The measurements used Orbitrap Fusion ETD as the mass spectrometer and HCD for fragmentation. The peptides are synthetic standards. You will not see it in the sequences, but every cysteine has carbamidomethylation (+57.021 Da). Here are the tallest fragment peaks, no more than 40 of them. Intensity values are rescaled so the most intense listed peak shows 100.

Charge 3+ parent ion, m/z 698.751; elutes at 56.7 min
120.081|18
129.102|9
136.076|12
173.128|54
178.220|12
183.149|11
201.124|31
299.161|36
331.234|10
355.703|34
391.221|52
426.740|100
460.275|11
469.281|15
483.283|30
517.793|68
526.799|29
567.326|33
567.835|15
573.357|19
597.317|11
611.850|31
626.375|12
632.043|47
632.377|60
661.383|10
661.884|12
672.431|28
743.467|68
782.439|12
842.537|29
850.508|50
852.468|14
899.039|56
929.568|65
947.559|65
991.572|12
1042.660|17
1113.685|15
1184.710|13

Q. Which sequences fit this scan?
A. {"LPPPSPAHLAALSVAVIELAK": "99%"}

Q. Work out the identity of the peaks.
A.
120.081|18 unassigned
129.102|9 y1-18
136.076|12 unassigned
173.128|54 unassigned
178.220|12 unassigned
183.149|11 a2
201.124|31 y2-17
299.161|36 unassigned
331.234|10 y3
355.703|34 unassigned
391.221|52 unassigned
426.740|100 unassigned
460.275|11 y4
469.281|15 unassigned
483.283|30 unassigned
517.793|68 b11-18^2
526.799|29 b11^2
567.326|33 unassigned
567.835|15 unassigned
573.357|19 y5
597.317|11 unassigned
611.850|31 unassigned
626.375|12 unassigned
632.043|47 unassigned
632.377|60 unassigned
661.383|10 unassigned
661.884|12 unassigned
672.431|28 y6
743.467|68 y7
782.439|12 unassigned
842.537|29 y8
850.508|50 unassigned
852.468|14 unassigned
899.039|56 unassigned
929.568|65 y9
947.559|65 unassigned
991.572|12 unassigned
1042.660|17 y10
1113.685|15 y11
1184.710|13 unassigned